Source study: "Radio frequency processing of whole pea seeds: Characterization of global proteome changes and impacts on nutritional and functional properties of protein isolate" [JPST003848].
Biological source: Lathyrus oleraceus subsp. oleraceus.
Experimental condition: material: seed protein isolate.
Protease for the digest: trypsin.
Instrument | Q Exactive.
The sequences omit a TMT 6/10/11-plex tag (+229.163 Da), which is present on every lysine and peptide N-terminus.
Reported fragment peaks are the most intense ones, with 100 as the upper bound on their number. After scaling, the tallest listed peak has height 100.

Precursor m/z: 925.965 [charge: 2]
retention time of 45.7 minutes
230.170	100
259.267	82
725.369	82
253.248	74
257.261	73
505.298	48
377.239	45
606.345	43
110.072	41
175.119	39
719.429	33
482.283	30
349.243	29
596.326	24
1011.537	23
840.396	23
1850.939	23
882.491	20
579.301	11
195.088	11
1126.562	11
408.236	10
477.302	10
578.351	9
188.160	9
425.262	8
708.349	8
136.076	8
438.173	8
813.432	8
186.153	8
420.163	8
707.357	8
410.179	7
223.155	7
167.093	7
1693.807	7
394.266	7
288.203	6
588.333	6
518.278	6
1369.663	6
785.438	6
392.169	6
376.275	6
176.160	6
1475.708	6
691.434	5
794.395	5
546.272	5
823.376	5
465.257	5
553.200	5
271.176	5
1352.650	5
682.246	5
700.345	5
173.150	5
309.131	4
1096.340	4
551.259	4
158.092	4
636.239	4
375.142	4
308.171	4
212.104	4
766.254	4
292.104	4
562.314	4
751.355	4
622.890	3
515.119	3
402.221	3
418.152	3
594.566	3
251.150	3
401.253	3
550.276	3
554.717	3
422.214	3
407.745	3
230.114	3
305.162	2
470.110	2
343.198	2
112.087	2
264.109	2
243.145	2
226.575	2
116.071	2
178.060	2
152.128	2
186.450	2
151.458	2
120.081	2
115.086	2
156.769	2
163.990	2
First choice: FQTLYEN[Deamidated]ENGHIR
Match probability: 0.99
Chemical formula: C79[13C]4H124N21[15N]O26; Calculated monoisotopic mass: 1849.9162 Da; Share of listed intensity explained: 62%; Measured neutral mass: 1849.915 Da; Order taken from the database: none
Fragment annotation:
mz,ion
175.119,y1
288.203,y2
425.262,y3
482.283,y4
596.326,y5
725.369,y6
840.396,y7
377.239,b1
505.298,b2
606.345,b3
719.429,b4
882.491,b5
1011.537,b6
1126.562,b7
158.092,y1-NH3
271.176,y2-NH3
408.236,y3-NH3
465.257,y4-NH3
579.301,y5-NH3
707.357,y6-H2O
708.349,y6-NH3
823.376,y7-NH3
588.333,b3-H2O
349.243,a1
477.302,a2
578.351,a3
691.434,a4
167.093,internal GH-CO
195.088,internal GH
212.104,internal QT-H2O
223.155,internal HI-CO
230.114,internal QT
251.150,internal HI
308.171,internal GHI
309.131,internal NGH
343.198,internal QTL
422.214,internal NGHI
438.173,internal ENGH
110.072,imm(H)
112.087,imm(R-NH3)
120.081,imm(F)
136.076,imm(Y)
230.170,intact tag